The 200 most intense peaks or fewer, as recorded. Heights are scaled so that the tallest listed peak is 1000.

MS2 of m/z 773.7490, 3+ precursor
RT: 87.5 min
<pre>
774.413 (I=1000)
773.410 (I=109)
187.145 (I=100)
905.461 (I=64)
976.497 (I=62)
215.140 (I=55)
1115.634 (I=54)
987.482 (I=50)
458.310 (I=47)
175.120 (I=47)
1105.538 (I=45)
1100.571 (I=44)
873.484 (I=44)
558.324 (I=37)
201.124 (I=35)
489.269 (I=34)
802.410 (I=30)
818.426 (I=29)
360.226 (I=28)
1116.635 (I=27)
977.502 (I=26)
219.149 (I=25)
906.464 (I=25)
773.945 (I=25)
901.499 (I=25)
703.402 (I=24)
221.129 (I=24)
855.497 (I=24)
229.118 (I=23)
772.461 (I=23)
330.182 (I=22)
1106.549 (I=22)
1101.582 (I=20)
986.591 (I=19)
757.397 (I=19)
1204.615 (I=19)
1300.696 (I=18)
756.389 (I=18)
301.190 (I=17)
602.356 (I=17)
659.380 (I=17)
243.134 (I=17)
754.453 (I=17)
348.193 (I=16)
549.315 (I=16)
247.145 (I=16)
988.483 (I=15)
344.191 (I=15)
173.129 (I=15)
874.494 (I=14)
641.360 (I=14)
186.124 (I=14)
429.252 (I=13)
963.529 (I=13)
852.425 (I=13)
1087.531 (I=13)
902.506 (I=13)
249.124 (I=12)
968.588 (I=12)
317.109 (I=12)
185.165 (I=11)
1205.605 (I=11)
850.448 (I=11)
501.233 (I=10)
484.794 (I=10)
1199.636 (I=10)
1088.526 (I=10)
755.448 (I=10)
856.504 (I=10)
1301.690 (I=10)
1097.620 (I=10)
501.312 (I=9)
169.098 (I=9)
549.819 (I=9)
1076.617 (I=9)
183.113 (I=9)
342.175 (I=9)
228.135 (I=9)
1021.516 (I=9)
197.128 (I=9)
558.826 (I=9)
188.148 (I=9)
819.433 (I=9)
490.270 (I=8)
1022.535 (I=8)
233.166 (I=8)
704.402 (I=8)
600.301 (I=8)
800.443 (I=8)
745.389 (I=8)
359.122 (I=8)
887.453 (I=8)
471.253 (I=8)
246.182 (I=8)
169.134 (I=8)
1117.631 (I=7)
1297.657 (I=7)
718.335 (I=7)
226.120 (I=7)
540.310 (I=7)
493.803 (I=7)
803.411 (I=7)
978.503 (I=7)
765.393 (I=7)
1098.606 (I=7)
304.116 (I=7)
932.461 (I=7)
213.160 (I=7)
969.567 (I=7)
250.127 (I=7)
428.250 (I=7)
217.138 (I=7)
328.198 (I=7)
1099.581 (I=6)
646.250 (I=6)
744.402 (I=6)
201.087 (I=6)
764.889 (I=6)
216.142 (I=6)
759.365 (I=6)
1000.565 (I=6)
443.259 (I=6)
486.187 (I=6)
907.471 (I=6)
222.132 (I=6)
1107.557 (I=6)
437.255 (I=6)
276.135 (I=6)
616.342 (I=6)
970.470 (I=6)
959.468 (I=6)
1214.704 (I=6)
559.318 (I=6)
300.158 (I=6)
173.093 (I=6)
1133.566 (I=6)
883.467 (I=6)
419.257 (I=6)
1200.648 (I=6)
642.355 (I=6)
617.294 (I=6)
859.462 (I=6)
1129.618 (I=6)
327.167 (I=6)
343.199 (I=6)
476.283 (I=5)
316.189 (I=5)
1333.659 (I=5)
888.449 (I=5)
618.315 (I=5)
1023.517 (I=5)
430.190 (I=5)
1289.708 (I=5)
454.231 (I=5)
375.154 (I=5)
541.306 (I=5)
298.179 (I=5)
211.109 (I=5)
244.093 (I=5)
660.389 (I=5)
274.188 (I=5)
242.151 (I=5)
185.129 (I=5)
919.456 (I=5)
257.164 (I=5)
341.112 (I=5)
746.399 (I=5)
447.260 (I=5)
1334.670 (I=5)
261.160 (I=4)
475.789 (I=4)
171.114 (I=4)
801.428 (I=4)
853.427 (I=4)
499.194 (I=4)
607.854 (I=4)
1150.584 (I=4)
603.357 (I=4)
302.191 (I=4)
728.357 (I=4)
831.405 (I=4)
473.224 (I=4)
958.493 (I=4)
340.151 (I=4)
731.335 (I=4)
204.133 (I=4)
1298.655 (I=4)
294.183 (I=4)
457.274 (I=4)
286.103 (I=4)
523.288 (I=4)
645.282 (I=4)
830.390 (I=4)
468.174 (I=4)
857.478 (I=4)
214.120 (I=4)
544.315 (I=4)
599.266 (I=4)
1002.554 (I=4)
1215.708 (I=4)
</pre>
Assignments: int. EA-CO = 173.093 | int. NV-CO = 186.124 | a_2 = 187.145 | a_2 isotope = 188.148 | b_2-H2O = 197.128 | int. EA = 201.087 | int. EV-CO = 201.124 | int. EV-H2O = 211.109 | int. NV = 214.120 | b_2 = 215.140 | b_2 isotope = 216.142 | int. EV = 229.118 | int. LE = 243.134 | int. EN = 244.093 | y_2 = 246.182 | int. SDT-H2O = 286.103 | b_3-H2O = 298.179 | int. VEA = 300.158 | int. SDT = 304.116 | b_3 = 316.189 | y_3-NH3 = 343.199 | int. TGK(+57.02) = 344.191 | y_3 = 360.226 | int. ASDT = 375.154 | b_8-H2O++ = 428.250 | b_8++ = 437.255 | y_4-H2O = 471.253 | b_9-H2O++ = 484.794 | y_4 = 489.269 | y_4 isotope = 490.270 | b_9++ = 493.803 | b_5-H2O = 540.310 | b_5-NH3 = 541.306 | b_10-H2O++ = 549.315 | b_10-H2O++ isotope = 549.819 | b_5 = 558.324 | y_5 = 602.356 | y_5 isotope = 603.357 | b_11++ = 607.854 | b_6-H2O = 641.360 | b_6-NH3 = 642.355 | b_6 = 659.380 | b_6 isotope = 660.389 | y_6 = 703.402 | y_6 isotope = 704.402 | b_7-H2O = 754.453 | y_14-H2O++ = 765.393 | y_7 = 818.426 | y_7 isotope = 819.433 | b_16-H2O++ = 850.448 | b_8-H2O = 855.497 | b_8-H2O isotope = 856.504 | y_8-H2O = 887.453 | y_8 = 905.461 | y_8 isotope = 906.464 | y_8 2nd isotope = 907.471 | y_9-H2O = 958.493 | y_9-NH3 = 959.468 | b_9-H2O = 968.588 | b_9-NH3 = 969.567 | y_9 = 976.497 | y_9 isotope = 977.502 | y_9 2nd isotope = 978.503 | b_9 = 986.591 | y_10-H2O = 1087.531 | y_10-H2O isotope = 1088.526 | b_10-H2O = 1097.620 | b_10-NH3 = 1098.606 | y_10 = 1105.538 | y_10 isotope = 1106.549 | y_10 2nd isotope = 1107.557 | b_10 = 1115.634 | b_10 isotope = 1116.635 | b_10 2nd isotope = 1117.631 | y_11 = 1204.615 | b_11 = 1214.704 | b_11 isotope = 1215.708 | y_12 = 1333.659 | y_12 isotope = 1334.670
Assignment: TLTGK(+57.02)TITLEVEASDTIENVK (0.65)
Precursor neutral mass: 2318.225 Da

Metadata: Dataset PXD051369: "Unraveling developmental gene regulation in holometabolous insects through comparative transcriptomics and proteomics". The sample originates from Bombyx mori. Experimental condition: material: whole animal; time: pupa, day 3 post-pupation; stage: pupa. Enzyme used for proteolysis: trypsin. Note that the data were acquired on Orbitrap Exploris 480 with HCD fragmentation.